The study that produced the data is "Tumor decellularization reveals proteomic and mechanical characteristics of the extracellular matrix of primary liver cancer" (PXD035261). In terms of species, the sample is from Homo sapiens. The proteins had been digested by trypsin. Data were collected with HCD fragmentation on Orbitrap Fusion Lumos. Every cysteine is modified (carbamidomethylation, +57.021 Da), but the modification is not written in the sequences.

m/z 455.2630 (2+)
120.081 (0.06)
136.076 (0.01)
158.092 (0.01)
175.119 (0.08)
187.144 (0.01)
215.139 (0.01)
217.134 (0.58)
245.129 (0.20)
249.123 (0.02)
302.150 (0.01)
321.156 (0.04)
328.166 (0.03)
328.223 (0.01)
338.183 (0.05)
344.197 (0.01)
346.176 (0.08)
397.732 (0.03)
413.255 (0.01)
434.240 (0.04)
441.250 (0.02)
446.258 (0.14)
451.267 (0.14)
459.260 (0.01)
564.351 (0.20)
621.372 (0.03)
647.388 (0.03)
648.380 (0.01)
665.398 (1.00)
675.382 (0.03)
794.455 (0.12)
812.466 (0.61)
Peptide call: PFTILYR
P(correct): 99%
PTMs: none | Monoisotopic mass: 908.5120 Da | Error: -0.6 ppm | Intensity explained: 97% | Cleavages seen: 6 of 6 | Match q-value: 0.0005 | Organism: Homo sapiens | Measured neutral mass: 908.511 Da | Order not shown by the fragments: none
Peak identities:
* 175.12 = y1+
* 338.18 = y2+
* 451.27 = y3+
* 564.35 = y4+
* 665.40 = y5+
* 812.47 = y6+
* 245.13 = b2+
* 346.18 = b3+
* 459.26 = b4+
* 158.09 = y1-NH3+
* 321.16 = y2-NH3+
* 434.24 = y3-NH3+
* 647.39 = y5-H2O+
* 794.46 = y6-H2O+
* 397.73 = y6-H2O++
* 328.17 = b3-H2O+
* 441.25 = b4-H2O+
* 217.13 = a2+
* 446.26 = precursor-H2O++
* 187.14 = internal TI-CO
* 215.14 = internal TI
* 249.12 = internal FT
* 328.22 = internal TIL
* 120.08 = immonium F
* 136.08 = immonium Y